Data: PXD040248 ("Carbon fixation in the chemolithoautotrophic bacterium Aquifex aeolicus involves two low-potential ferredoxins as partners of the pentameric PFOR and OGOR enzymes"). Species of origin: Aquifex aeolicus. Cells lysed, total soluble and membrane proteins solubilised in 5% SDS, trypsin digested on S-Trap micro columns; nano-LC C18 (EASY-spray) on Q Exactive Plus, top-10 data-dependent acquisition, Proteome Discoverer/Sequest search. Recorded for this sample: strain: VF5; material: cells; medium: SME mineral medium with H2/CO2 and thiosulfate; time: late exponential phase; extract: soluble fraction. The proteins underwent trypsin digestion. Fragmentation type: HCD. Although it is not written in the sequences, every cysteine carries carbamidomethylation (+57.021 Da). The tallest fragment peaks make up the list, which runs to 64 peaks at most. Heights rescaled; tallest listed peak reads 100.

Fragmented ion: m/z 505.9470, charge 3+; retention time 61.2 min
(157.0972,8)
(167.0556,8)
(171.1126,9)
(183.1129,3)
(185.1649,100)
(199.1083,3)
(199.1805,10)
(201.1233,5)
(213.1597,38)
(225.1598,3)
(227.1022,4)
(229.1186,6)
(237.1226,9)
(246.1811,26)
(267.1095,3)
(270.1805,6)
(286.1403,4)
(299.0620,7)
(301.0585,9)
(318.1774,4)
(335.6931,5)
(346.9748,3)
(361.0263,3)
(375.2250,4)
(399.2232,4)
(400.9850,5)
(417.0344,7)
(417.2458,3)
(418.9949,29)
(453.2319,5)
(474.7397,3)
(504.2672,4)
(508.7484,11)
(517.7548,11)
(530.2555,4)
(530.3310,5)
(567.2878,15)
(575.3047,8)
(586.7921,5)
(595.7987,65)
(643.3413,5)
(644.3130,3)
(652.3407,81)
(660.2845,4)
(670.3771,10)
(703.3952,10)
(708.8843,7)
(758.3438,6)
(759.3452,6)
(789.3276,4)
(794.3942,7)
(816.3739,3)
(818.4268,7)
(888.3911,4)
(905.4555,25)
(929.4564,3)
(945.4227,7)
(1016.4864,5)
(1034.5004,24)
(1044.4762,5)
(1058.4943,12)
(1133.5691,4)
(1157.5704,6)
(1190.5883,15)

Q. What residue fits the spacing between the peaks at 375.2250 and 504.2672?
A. The interval measures 129.0422 and matches glutamate (E), residue mass 129.0426.

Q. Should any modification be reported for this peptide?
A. Nope.

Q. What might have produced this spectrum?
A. {"VIIGVESDKAEEVK": "99%"}

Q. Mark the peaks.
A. y2 at 246.1811, y3 at 375.2250, y4 at 504.2672, y5 at 575.3047, y6 at 703.3952, y7 at 818.4268, y8 at 905.4555, y8++ at 453.2319, y9 at 1034.5004, y9++ at 517.7548, y10 at 1133.5691, y10++ at 567.2878, y11 at 1190.5883, y11++ at 595.7987, y12++ at 652.3407, y13++ at 708.8843, b2 at 213.1597, y9-H2O at 1016.4864, y9-H2O++ at 508.7484, y11-H2O++ at 586.7921, y12-H2O++ at 643.3413, a2 at 185.1649, GV internal at 157.0972, IG internal at 171.1126, VE-CO internal at 201.1233, VE internal at 229.1186, IGV internal at 270.1805, GVE internal at 286.1403, IGVE internal at 399.2232
Likely interfering peptide: TYEHINPELVGNK, charge 3, m/z 505.26; its peaks: y3 at 318.1774, y4 at 417.2458, y5 at 530.3310, b6 at 758.3438